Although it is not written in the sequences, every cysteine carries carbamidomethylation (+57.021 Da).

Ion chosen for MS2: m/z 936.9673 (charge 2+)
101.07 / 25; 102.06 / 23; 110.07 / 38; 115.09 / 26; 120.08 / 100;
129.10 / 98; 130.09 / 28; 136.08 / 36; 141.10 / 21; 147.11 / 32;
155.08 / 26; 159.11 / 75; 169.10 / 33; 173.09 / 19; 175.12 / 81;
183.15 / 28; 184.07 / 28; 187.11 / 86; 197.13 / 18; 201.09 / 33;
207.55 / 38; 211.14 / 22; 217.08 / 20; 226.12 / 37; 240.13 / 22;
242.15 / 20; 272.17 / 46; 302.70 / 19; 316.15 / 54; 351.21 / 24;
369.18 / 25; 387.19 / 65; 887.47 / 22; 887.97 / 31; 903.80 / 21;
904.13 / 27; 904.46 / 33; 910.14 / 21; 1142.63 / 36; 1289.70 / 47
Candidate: no reliable match
Observed mass: 1871.920 Da

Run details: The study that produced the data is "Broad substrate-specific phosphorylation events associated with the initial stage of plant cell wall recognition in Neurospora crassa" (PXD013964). Biological source: Neurospora crassa. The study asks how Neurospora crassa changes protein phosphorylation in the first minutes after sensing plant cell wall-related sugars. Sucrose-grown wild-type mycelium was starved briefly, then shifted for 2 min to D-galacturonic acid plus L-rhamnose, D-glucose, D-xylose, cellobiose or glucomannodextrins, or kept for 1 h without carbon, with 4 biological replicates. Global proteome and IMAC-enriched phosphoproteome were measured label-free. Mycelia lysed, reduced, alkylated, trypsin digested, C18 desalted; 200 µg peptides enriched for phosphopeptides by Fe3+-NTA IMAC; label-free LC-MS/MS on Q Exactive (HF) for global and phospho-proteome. Conditions of this sample: strain: FGSC 2489; genotype: wild type; medium: Vogel's salts, pre-grown on 2% sucrose; treatment: glucomannodextrins; dose: 2 mM; time: 2 minute; extract: IMAC phosphopeptide enrichment.